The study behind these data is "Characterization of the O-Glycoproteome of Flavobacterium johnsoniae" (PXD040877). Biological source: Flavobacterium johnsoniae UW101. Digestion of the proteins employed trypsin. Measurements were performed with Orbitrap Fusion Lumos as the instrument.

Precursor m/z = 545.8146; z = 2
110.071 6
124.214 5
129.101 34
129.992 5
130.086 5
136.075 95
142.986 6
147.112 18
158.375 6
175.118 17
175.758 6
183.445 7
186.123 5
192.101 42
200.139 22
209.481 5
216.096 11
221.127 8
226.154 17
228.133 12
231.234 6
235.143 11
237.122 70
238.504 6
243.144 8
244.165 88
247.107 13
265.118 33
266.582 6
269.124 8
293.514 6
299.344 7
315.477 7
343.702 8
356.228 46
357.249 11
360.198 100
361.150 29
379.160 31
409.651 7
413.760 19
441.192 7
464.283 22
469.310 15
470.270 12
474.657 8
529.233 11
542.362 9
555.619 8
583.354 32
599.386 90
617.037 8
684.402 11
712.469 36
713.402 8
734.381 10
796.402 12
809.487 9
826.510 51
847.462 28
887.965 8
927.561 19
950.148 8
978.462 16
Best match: YTNLGGKIPK
Estimated confidence: secure
Modifications: none
Elemental formula: C50H83N13O14
Calculated monoisotopic mass: 1089.6182 Da
Error: -3.3 ppm
Intensity explained: 65%
Bond coverage: 8 of 9
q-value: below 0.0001
From protein: ATP-dependent zinc metalloprotease FtsH (ftsH, A5FGN4)
Position in protein: 217-226
Measured neutral mass: 1089.615 Da
Interpreted peaks:
110.071 6 unknown
124.214 5 unknown
129.101 34 y1-H2O+
129.992 5 unknown
130.086 5 y1-NH3+
136.075 95 immonium Y
142.986 6 unknown
147.112 18 y1+
158.375 6 unknown
175.118 17 unknown
175.758 6 unknown
183.445 7 unknown
186.123 5 int(GK)
192.101 42 unknown
200.139 22 int(NL-CO)
209.481 5 unknown
216.096 11 int(TN)
221.127 8 unknown
226.154 17 y2-H2O+
228.133 12 int(NL)
231.234 6 unknown
235.143 11 unknown
237.122 70 a2+
238.504 6 unknown
243.144 8 int(GGK)
244.165 88 y2+
247.107 13 b2-H2O+
265.118 33 b2+
266.582 6 unknown
269.124 8 unknown
293.514 6 unknown
299.344 7 unknown
315.477 7 unknown
343.702 8 unknown
356.228 46 int(LGGK)
357.249 11 y3+
360.198 100 unknown
361.150 29 b3-H2O+
379.160 31 b3+
409.651 7 unknown
413.760 19 y8++
441.192 7 unknown
464.283 22 y9++
469.310 15 unknown
470.270 12 unknown
474.657 8 unknown
529.233 11 unknown
542.362 9 y5+
555.619 8 unknown
583.354 32 unknown
599.386 90 y6+
617.037 8 unknown
684.402 11 unknown
712.469 36 y7+
713.402 8 unknown
734.381 10 b7+
796.402 12 unknown
809.487 9 y8-NH3+
826.510 51 y8+
847.462 28 b8+
887.965 8 unknown
927.561 19 y9+
950.148 8 unknown
978.462 16 unknown